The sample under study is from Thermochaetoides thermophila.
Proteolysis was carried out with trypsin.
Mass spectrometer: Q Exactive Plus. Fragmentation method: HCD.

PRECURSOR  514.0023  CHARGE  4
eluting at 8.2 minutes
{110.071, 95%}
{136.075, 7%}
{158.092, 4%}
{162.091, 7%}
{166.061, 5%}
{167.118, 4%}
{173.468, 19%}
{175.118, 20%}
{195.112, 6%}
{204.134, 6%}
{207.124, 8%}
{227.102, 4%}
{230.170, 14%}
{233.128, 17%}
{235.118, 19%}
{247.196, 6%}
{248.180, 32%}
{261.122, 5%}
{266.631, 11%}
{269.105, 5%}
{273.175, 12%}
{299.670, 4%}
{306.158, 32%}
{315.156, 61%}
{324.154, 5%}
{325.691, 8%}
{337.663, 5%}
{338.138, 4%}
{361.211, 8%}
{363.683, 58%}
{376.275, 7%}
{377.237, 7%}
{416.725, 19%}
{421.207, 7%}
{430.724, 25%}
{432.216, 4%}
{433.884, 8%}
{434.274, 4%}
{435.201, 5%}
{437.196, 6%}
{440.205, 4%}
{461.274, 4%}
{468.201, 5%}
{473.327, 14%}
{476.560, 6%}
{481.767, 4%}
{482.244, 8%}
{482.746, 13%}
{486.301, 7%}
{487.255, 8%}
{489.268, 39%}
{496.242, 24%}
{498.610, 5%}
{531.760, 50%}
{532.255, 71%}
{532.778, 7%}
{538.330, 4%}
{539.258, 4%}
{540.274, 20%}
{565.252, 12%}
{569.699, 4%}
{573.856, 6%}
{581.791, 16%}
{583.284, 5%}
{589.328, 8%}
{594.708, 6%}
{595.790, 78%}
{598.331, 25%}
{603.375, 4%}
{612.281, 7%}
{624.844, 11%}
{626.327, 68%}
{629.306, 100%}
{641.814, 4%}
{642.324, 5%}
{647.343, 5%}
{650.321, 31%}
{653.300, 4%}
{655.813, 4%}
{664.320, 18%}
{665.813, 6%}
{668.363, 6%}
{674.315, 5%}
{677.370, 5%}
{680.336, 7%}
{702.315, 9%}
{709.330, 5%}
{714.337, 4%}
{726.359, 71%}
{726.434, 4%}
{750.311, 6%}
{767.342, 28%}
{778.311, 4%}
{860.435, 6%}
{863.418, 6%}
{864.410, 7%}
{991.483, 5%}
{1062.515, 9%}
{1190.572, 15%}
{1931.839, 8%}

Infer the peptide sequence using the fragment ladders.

Taking the precursor at m/z 514.0023 with its charge of 4+, we get a neutral mass of 2051.980 Da.

y series, reading in from the C-terminus, initial value water plus a proton (19.018):
y1 175.118: +156.100 = R
y2 306.158: +131.040 = M
y3 435.201: +129.043 = E
y4 532.255: +97.054 = P
y5 629.306: +97.051 = P
y6 726.359: +97.053 = P
y7 863.418: +137.059 = H
From the last y ion to the intact peptide (MH+): 1189.57 = residues not identified by this step

b series, N-terminal residue first, counted from a proton (1.007):
b1 361.211: +360.204 = M with the terminal +229.16
b2 489.268: +128.057 = Q
b3 626.327: +137.059 = H
b5 860.435: +234.108 = possibly A + Y, or F + S, or H + P
b6 991.483: +131.048 = M
b7 1062.515: +71.032 = A
b8 1190.572: +128.057 = Q

Reading, N- to C-terminus: (+229.16)-MQH<gap 234.108>MAQHPPPEMR (unresolved stretches are given as masses).

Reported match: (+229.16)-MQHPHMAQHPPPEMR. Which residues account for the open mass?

234.108 Da is PH, whose residues add up to 234.112.
The whole peptide comes to 2051.981 Da, against 2051.980 measured.

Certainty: 0.99
Peak annotations:
m/z 175.118: y1 +R
m/z 306.158: y2 +M
m/z 435.201: y3 +E
m/z 532.255: y4 +P
m/z 266.631: y4++
m/z 629.306: y5 +P
m/z 315.156: y5++
m/z 726.359: y6 +P
m/z 363.683: y6++
m/z 863.418: y7 +H
m/z 432.216: y7++
m/z 665.813: y11++
m/z 714.337: y12++ +P
m/z 476.560: y12+++
m/z 361.211: b1 +(+229.16)-M
m/z 489.268: b2 +Q
m/z 626.327: b3 +H
m/z 860.435: b5 +PH
m/z 430.724: b5++
m/z 991.483: b6 +M
m/z 496.242: b6++
m/z 1062.515: b7 +A
m/z 531.760: b7++
m/z 1190.572: b8 +Q
m/z 595.790: b8++
m/z 664.320: b9++ +H
m/z 540.274: b12+++ +PPP
m/z 583.284: b13+++ +E
m/z 158.092: y1-NH3
m/z 612.281: y5-NH3
m/z 709.330: y6-NH3
m/z 655.813: b9-NH3++
m/z 461.274: a2
m/z 598.331: a3
m/z 167.118: int PP-CO
m/z 195.112: int PP
m/z 207.124: int HP-CO
m/z 227.102: int PE
m/z 235.118: int HP
m/z 269.105: int HM
m/z 324.154: int PPE
m/z 421.207: int PPPE
m/z 437.196: int PHMA
m/z 468.201: int HMAQ
m/z 565.252: int PHMAQ
m/z 702.315: int PHMAQH
m/z 110.071: immonium H
m/z 230.170: tag ion